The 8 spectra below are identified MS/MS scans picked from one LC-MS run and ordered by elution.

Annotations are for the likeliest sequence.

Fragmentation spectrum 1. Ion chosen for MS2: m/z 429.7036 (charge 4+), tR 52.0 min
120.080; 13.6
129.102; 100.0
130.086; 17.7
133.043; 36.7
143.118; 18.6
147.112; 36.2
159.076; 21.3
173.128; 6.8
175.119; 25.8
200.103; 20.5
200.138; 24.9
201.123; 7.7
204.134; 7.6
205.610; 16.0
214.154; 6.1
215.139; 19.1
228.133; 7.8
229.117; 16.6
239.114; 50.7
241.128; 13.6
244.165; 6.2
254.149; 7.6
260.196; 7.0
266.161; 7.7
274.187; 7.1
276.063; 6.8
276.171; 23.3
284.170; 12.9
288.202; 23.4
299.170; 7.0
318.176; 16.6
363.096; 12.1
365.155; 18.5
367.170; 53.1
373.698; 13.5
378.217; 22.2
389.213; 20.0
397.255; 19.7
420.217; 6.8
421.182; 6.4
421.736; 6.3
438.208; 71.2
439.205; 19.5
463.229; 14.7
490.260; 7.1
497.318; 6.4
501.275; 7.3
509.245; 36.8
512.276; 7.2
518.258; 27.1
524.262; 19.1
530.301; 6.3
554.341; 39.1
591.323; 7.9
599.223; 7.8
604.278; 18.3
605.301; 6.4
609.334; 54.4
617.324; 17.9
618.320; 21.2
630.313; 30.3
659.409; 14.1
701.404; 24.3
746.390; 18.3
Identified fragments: 129.102 -> y1-H2O; 130.086 -> y1-NH3; 133.043 -> imm(C(cam)); 147.112 -> y1; 239.114 -> b2; 266.161 -> y2-H2O; 284.170 -> y2; 363.096 -> int C(cam)DS; 367.170 -> b3; 373.698 -> y6++; 397.255 -> y3; 421.182 -> b4-NH3; 438.208 -> b4; 463.229 -> int HPDL; 509.245 -> b5; 512.276 -> y4; 524.262 -> y9++; 591.323 -> y5-H2O; 604.278 -> y10++; 609.334 -> y5; 746.390 -> y6
Call: THQAAC(cam)DSVHPDLHK
Probability: 99%

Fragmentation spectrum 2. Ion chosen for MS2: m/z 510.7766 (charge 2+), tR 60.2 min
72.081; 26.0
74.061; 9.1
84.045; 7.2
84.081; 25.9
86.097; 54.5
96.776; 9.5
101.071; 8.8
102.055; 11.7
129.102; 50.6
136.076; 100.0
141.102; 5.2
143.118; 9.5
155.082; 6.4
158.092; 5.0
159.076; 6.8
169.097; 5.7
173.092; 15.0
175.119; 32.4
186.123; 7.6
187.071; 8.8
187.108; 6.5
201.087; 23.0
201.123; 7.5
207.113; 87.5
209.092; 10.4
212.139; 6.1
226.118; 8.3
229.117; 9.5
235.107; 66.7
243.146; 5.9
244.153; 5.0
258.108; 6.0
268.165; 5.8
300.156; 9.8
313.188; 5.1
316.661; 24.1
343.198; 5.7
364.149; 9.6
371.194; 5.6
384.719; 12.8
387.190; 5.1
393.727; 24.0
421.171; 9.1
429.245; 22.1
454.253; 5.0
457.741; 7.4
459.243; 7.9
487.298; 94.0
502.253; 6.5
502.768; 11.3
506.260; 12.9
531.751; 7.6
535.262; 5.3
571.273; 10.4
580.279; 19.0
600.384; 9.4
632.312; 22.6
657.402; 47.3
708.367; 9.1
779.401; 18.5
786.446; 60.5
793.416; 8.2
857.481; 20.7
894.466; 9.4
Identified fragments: 84.045 -> imm(E-H2O); 84.081 -> imm(K-NH3); 86.097 -> imm(L/I); 102.055 -> imm(E); 136.076 -> imm(Y); 158.092 -> y1-NH3; 159.076 -> int EG-CO; 173.092 -> int AE-CO; 175.119 -> y1; 187.071 -> int EG; 201.087 -> int AE; 207.113 -> a2; 235.107 -> b2; 244.153 -> y4++; 258.108 -> int AEG; 268.165 -> int GLP; 300.156 -> int EGL; 313.188 -> int PSK; 364.149 -> b3; 371.194 -> int AEGL; 384.719 -> y7-H2O++; 393.727 -> y7++; 421.171 -> b4; 429.245 -> y8++; 487.298 -> y4; 600.384 -> y5; 657.402 -> y6; 786.446 -> y7; 857.481 -> y8
Call: YAEGLPSKR
Probability: 99%

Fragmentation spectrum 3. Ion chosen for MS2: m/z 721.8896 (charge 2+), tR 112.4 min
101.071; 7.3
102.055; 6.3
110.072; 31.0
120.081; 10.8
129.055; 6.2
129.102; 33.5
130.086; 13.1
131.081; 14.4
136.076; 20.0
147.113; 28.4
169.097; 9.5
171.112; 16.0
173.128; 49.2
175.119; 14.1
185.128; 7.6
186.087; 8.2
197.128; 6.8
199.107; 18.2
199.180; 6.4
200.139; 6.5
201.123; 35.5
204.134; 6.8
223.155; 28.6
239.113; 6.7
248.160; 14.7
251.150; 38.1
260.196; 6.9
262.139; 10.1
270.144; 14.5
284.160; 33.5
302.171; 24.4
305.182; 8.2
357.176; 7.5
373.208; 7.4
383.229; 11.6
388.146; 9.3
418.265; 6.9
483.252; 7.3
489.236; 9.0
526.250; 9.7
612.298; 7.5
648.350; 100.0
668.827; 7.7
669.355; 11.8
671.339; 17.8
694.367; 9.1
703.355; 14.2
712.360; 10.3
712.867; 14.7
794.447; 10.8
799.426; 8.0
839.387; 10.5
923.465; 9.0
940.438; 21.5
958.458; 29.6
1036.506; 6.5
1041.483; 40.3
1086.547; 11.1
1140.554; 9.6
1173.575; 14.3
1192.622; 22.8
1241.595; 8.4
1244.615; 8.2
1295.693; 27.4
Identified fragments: 101.071 -> imm(Q); 102.055 -> imm(E); 110.072 -> imm(H); 129.102 -> y1-H2O; 130.086 -> y1-NH3; 136.076 -> imm(Y); 147.113 -> y1; 223.155 -> a2; 251.150 -> b2; 262.139 -> y2; 712.867 -> prec-H2O++; 1192.622 -> y11
Call: HLGYVAQEVAIDK
Probability: 90%
Looks chimeric with: TPASYEYNVAVTK (2+), giving 199.107 -> b2; 248.160 -> y2; 270.144 -> b3; 357.176 -> b4; 418.265 -> y4; 1086.547 -> y9; 1173.575 -> y10; 1244.615 -> y11

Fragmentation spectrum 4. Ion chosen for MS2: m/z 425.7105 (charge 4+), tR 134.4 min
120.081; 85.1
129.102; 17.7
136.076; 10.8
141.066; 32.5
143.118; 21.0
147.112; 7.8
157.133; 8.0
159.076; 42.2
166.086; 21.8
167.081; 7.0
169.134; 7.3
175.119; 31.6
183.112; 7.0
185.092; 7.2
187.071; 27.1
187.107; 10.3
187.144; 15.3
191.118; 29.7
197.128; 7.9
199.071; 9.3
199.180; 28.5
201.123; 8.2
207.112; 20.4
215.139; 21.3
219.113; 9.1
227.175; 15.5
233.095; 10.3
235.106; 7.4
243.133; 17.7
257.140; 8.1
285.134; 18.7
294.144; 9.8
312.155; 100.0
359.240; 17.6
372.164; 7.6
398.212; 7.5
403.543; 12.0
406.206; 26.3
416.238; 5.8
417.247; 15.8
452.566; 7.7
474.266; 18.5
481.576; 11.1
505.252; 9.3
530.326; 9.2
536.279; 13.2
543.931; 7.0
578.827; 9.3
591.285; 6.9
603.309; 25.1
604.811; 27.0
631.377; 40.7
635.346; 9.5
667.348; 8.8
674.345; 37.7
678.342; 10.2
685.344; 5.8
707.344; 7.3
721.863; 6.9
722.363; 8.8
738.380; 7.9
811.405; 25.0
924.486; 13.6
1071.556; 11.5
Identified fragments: 120.081 -> imm(F); 159.076 -> a2; 175.119 -> y1; 187.071 -> b2; 207.112 -> int SF-CO; 235.106 -> int SF; 257.140 -> int FH-CO; 285.134 -> int FH; 359.240 -> y3; 372.164 -> int SFH; 403.543 -> y10+++; 406.206 -> y7++; 452.566 -> y11+++; 474.266 -> y4; 481.576 -> y12+++; 505.252 -> y13+++; 536.279 -> y9++; 603.309 -> y5; 604.811 -> y10++; 674.345 -> y6; 678.342 -> y11++; 721.863 -> y12++; 722.363 -> y12++ isotope; 811.405 -> y7; 924.486 -> y8; 1071.556 -> y9
Call: ADASFHFIHAEDIAR
Probability: 99%

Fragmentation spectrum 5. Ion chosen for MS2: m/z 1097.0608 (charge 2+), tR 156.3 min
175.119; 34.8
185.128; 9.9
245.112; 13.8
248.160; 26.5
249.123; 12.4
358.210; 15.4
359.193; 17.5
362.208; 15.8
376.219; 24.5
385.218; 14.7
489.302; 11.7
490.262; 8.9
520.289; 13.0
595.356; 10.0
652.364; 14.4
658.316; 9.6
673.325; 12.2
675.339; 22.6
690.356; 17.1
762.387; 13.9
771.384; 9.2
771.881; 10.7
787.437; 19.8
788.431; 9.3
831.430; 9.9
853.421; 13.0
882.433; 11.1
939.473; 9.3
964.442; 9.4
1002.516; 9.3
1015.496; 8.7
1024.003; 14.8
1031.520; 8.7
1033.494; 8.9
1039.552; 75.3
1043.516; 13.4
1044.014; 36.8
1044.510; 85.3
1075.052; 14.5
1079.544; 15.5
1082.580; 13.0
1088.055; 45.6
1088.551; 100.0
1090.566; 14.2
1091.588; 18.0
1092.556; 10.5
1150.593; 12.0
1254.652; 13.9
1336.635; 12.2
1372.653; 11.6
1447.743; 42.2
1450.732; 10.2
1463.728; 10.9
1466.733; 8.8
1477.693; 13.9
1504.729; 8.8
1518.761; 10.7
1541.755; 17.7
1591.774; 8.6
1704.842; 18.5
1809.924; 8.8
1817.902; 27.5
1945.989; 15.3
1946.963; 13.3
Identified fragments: 248.160 -> y2; 358.210 -> y3-H2O; 359.193 -> y3-NH3; 376.219 -> y3; 385.218 -> b3; 489.302 -> y4; 595.356 -> b5; 652.364 -> y5; 762.387 -> b14-H2O++; 771.384 -> b14++; 771.881 -> b14++ isotope; 939.473 -> y8; 1015.496 -> b18-NH3++; 1024.003 -> b18++; 1039.552 -> y18++; 1088.055 -> prec-H2O++; 1088.551 -> prec-NH3++; 1091.588 -> b10; 1254.652 -> b11; 1372.653 -> y12; 1541.755 -> b14; 1704.842 -> b15; 1817.902 -> b16; 1945.989 -> b17; 1946.963 -> y17-H2O
Call: DLRPLPEAQAYGTEYIQTK
Probability: 99%

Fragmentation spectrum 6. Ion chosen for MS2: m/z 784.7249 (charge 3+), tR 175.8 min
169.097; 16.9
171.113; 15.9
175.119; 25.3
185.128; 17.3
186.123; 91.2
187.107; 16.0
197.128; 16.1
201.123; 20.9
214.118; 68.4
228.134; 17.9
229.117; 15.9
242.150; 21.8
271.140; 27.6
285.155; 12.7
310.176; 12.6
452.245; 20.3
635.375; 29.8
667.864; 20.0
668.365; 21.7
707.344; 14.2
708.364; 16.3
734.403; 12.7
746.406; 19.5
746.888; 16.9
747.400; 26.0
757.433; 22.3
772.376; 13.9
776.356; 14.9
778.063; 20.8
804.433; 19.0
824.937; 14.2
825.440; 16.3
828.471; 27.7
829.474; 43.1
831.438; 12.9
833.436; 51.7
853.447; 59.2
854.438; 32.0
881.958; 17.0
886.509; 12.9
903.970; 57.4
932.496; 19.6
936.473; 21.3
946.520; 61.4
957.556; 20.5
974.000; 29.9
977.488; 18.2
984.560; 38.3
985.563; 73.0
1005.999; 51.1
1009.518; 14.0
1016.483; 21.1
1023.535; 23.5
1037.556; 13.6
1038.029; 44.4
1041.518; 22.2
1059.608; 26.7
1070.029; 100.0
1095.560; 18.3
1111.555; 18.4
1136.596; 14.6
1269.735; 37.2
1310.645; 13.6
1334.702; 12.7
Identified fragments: 175.119 -> y1; 186.123 -> a2; 214.118 -> b2; 228.134 -> int VGA; 271.140 -> b3; 285.155 -> int VGAG; 746.888 -> y13++; 824.937 -> y15++; 825.440 -> y15++ isotope; 853.447 -> y16++; 903.970 -> y17++; 974.000 -> y19-CH4SO++; 977.488 -> y18++; 1005.999 -> y19++; 1009.518 -> y20-CH4SO++; 1038.029 -> y21-CH4SO++; 1041.518 -> y20++; 1070.029 -> y21++
Call: NVGAGM(ox)TGGVTFLLDEGDRVTAR
Probability: 90%

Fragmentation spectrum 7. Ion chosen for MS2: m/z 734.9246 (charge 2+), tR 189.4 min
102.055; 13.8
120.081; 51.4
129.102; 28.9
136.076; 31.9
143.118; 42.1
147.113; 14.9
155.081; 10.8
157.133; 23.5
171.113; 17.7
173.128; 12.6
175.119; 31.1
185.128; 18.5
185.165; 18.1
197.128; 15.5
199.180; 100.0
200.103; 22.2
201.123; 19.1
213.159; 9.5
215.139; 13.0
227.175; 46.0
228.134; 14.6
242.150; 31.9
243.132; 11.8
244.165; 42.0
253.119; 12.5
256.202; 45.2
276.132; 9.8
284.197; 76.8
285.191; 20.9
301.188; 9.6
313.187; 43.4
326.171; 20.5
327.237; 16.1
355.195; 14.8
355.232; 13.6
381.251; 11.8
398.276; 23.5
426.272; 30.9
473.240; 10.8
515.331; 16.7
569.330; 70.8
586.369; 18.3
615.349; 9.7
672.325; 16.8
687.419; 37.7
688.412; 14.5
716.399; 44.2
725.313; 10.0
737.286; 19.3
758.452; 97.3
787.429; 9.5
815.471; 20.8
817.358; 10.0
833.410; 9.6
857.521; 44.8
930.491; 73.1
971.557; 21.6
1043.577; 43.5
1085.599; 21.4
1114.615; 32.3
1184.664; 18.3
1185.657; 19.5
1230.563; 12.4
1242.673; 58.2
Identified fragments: 102.055 -> imm(E); 120.081 -> imm(F); 129.102 -> y1-H2O; 143.118 -> int LG-CO; 147.113 -> y1; 157.133 -> int AI-CO; 171.113 -> int LG; 185.128 -> int AI; 197.128 -> int PV; 199.180 -> a2; 200.103 -> int GAA; 227.175 -> b2; 242.150 -> int LGA; 244.165 -> y2; 256.202 -> a3; 284.197 -> b3; 313.187 -> int LGAA; 326.171 -> int PVE; 327.237 -> a4; 355.195 -> y3-H2O; 355.232 -> b4; 398.276 -> a5; 426.272 -> b5; 473.240 -> int FPVE; 569.330 -> y5; 716.399 -> y6; 815.471 -> y7; 930.491 -> y8; 1043.577 -> y9; 1114.615 -> y10; 1185.657 -> y11; 1242.673 -> y12
Call: LLGAAIDVFPVEPK
Probability: 99%

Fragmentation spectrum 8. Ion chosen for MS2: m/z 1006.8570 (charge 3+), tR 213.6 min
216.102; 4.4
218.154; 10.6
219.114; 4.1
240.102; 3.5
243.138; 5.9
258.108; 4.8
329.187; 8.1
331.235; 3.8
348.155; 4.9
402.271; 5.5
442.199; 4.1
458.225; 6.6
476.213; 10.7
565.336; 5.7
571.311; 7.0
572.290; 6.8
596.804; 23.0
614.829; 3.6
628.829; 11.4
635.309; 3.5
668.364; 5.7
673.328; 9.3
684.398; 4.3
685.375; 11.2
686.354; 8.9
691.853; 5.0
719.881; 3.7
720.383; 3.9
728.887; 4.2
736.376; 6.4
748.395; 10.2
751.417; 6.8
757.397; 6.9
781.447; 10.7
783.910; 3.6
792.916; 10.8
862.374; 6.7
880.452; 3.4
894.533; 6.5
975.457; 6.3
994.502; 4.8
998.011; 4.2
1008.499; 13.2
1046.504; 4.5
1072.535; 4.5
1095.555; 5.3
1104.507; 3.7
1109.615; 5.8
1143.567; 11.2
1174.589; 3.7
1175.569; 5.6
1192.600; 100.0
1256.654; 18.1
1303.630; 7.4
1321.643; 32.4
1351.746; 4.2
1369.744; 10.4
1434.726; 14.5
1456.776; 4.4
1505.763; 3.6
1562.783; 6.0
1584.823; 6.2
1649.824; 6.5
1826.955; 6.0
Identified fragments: 218.154 -> y2; 219.114 -> b2; 258.108 -> int EQ; 331.235 -> y3; 348.155 -> b3; 402.271 -> y4; 458.225 -> int KEEA; 476.213 -> b4; 565.336 -> y5; 572.290 -> b10++; 596.804 -> y10++; 628.829 -> b11++; 668.364 -> int PIKEEA; 685.375 -> b12++; 686.354 -> b6; 719.881 -> b13-H2O++; 720.383 -> b13-NH3++; 728.887 -> b13++; 748.395 -> b14-H2O++; 751.417 -> y6; 757.397 -> b14++; 783.910 -> b15-H2O++; 792.916 -> b15++; 880.452 -> y7; 994.502 -> y8; 1072.535 -> b9; 1095.555 -> y9; 1143.567 -> b10; 1174.589 -> y10-H2O; 1175.569 -> y10-NH3; 1192.600 -> y10; 1256.654 -> b11; 1303.630 -> y11-H2O; 1321.643 -> y11; 1369.744 -> b12; 1434.726 -> y12; 1456.776 -> b13; 1505.763 -> y13; 1562.783 -> y14; 1584.823 -> b15; 1649.824 -> y15; 1826.955 -> b17
Call: FAEQPIKEEALLSGALEPTNEWYAIAK
Probability: 99%

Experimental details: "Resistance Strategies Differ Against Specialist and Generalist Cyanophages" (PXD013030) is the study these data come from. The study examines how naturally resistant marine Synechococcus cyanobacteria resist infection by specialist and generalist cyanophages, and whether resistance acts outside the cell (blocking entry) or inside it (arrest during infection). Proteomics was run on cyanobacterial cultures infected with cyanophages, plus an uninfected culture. Proteins were subjected to digestion with trypsin. Instrument: Q Exactive (fragmentation by HCD).